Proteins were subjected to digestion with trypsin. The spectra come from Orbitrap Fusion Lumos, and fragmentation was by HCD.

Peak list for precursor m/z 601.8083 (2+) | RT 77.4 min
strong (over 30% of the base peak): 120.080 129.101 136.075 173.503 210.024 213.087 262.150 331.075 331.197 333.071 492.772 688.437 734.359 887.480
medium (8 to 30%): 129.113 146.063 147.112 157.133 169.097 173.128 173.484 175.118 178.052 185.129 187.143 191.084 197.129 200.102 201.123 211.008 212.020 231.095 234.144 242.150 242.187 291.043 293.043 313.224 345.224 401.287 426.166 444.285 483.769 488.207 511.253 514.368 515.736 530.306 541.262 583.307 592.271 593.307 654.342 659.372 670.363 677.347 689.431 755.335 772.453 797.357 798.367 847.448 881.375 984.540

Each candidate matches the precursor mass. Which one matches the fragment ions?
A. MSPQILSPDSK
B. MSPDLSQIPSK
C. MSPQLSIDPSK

B, sequence MSPDLSQIPSK.

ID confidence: confident, 99%
Peak identities:
147.112: y1 +K
234.144: y2 +S
331.197: y3 +P
444.285: y4 +I
659.372: y6 +SQ
772.453: y7 +L
887.480: y8 +D
984.540: y9 +P
492.772: y9(2+)
129.101: y1-18
483.769: y9-18(2+)
191.084: a2
541.262: int PDLSQ
654.342: int PDLSQI